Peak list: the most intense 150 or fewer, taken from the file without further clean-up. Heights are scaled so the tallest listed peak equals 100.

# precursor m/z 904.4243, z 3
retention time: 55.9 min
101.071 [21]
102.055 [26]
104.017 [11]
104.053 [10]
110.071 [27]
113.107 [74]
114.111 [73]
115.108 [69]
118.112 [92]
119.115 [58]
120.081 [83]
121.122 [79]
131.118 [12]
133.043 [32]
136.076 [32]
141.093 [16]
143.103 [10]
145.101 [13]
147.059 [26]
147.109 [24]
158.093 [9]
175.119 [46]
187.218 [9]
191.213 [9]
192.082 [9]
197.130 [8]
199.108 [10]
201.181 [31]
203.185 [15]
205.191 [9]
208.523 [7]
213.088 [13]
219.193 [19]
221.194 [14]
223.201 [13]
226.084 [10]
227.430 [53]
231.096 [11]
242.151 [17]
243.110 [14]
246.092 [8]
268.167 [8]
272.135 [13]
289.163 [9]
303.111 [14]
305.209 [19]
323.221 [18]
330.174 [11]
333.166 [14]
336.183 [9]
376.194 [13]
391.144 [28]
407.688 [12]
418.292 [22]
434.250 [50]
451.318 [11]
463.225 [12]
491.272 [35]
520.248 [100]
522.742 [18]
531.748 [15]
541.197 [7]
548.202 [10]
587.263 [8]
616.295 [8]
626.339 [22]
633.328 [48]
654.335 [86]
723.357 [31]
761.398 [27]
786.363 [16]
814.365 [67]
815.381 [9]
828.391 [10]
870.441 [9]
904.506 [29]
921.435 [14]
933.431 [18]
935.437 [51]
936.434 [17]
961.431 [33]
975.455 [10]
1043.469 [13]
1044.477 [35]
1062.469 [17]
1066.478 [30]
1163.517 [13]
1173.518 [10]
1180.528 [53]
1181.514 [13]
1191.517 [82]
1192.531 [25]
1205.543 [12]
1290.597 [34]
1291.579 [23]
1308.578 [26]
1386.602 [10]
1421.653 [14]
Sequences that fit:
* [+304.2054]-EGYC[+57.0215]FTEVLQNMC[+71.0371]QIGSSNR, probability 90%
Modifications: an iTRAQ 8-plex tag on the N-terminus, carbamidomethylation on C4 and propionamide on C13 | Theoretical neutral mass: 2710.2456 Da | Matched intensity: 64% | Bonds covered: 19 of 19 | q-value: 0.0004 | Neutral mass: 2710.251 Da
Fragment annotation: 101.071 = immonium Q, 102.055 = immonium E, 104.053 = immonium M, 113.107 = reporter ion, 114.111 = reporter ion, 115.108 = reporter ion, 118.112 = reporter ion, 119.115 = reporter ion, 121.122 = reporter ion, 133.043 = immonium C(cam), 136.076 = immonium Y, 158.093 = y1-NH3, 175.119 = y1, 213.088 = internal TE-H2O, 231.096 = internal TE, 242.151 = internal LQ, 243.110 = internal QN, 246.092 = internal NM, 272.135 = y2-NH3, 289.163 = y2, 303.111 = internal C[+71.0371]Q, 376.194 = y3, 434.250 = b1, 463.225 = y4, 491.272 = b2, 520.248 = y5, 616.295 = y6-NH3, 626.339 = a3, 633.328 = y6, 654.335 = b3, 761.398 = y7, 814.365 = b4, 935.437 = y8, 936.434 = y8 iso1, 961.431 = b5, 1044.477 = b6-H2O, 1062.469 = b6, 1066.478 = y9, 1173.518 = b7-H2O, 1180.528 = y10, 1191.517 = b7, 1290.597 = b8, 1308.578 = y11, 1421.653 = y12

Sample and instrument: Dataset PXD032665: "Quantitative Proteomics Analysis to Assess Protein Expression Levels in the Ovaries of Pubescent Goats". Sampled organism(s): Capra hircus. The sample: strain: Anhui white goat; material: ovary; itraq mix: prepubertal and pubertal ovaries. The peptides come from proteins digested with trypsin. Instrument = Q Exactive HF.